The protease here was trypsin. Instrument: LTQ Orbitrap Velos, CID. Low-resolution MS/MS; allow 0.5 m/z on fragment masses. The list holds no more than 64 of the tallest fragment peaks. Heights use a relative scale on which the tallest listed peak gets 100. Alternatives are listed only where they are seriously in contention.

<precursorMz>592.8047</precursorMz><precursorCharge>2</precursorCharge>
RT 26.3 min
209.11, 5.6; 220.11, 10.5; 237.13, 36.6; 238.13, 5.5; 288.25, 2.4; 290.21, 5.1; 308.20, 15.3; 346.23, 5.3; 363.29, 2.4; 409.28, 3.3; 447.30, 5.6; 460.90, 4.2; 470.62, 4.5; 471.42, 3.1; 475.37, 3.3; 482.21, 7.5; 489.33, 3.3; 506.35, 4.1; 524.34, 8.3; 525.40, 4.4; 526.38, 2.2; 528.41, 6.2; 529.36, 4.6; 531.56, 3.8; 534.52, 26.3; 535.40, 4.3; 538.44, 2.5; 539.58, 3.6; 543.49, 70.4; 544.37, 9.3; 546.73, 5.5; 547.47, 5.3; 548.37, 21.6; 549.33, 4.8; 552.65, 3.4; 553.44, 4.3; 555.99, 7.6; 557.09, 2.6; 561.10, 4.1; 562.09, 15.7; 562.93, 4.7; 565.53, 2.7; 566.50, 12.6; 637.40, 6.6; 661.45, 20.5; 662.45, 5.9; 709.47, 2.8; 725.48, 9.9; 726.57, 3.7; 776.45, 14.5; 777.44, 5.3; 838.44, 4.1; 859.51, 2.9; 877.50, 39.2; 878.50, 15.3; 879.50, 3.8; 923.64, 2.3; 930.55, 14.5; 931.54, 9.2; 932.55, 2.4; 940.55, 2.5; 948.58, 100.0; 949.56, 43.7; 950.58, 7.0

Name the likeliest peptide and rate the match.
VHATDITNASR (high, 99%)

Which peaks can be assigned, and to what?
209.11 (a2), 237.13 (b2), 290.21 (b3-H2O), 308.20 (b3), 409.28 (b4), 447.30 (y4), 506.35 (b5-H2O), 524.34 (b5), 534.52 (y10-H2O 2+), 543.49 (y10 2+), 548.37 (y5), 549.33 (y5 isotope), 637.40 (b6), 661.45 (y6), 662.45 (y6 isotope), 776.45 (y7), 777.44 (y7 isotope), 859.51 (y8-H2O), 877.50 (y8), 878.50 (y8 isotope), 923.64 (b9), 930.55 (y9-H2O), 948.58 (y9), 949.56 (y9 isotope)

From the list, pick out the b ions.
b2, b3, b4, b5, b6 and b9.

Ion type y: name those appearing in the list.
y4, y5, y6, y7, y8, y9 and y10.

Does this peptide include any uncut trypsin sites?
None.